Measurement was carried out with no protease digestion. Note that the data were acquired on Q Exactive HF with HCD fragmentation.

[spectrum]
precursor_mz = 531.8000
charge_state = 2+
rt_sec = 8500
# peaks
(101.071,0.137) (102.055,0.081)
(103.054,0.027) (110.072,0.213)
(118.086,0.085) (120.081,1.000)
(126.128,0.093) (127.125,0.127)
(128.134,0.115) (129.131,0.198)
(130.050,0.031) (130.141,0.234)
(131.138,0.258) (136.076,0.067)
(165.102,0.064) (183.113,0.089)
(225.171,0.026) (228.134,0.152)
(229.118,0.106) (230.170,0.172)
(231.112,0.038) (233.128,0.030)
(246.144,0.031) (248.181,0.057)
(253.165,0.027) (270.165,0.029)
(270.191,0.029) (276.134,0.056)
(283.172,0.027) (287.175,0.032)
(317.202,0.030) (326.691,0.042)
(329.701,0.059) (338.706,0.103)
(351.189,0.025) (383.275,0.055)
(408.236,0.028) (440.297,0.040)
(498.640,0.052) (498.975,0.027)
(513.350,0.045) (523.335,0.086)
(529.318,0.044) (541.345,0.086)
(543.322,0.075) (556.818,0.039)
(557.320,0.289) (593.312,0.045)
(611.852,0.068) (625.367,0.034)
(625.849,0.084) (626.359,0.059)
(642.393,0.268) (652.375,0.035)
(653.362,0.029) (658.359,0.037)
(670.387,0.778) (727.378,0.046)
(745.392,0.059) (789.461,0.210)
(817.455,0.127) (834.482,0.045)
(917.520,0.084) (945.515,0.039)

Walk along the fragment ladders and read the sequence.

The 2+ precursor at m/z 531.8000 corresponds to a neutral mass of 1061.585 Da.

b series (read from the N-terminus; start 1.007, a proton):
b2 270.191: +269.184 = possibly L/I + R (order not shown)
b3 383.275: +113.084 = L/I
b4 440.297: +57.022 = G
b5 541.345: +101.048 = T
b6 670.387: +129.042 = E
b7 817.455: +147.068 = F
b8 945.515: +128.060 = Q
From: last b ion; to: whole peptide (MH+ - H2O); difference: 99.07 = V

Reading, N- to C-terminus: {269.184}LGTEFQV (unresolved stretches are given as masses). Leu and Ile weigh the same, so both are written L.

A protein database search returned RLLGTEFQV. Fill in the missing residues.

- RL: calculated 269.185, observed 269.184
The whole peptide comes to 1061.587 Da, against 1061.585 measured.

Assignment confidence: firm
Assigned peaks: y1 at 118.09 | y2 at 246.14 | b2 at 270.19 | b3 at 383.28 | b4 at 440.30 | b5 at 541.35 | b6 at 670.39 | b7 at 817.46 | b8 at 945.52 | y2-18 at 228.13 | y2-17 at 229.12 | b2-17 at 253.17 | b5-18 at 523.34 | b6-18 at 652.38 | b6-17 at 653.36 | b6-18^2 at 326.69 | a5 at 513.35 | a6 at 642.39 | a7 at 789.46 | a8 at 917.52 | Q immonium at 101.07 | E immonium at 102.06 | F immonium at 120.08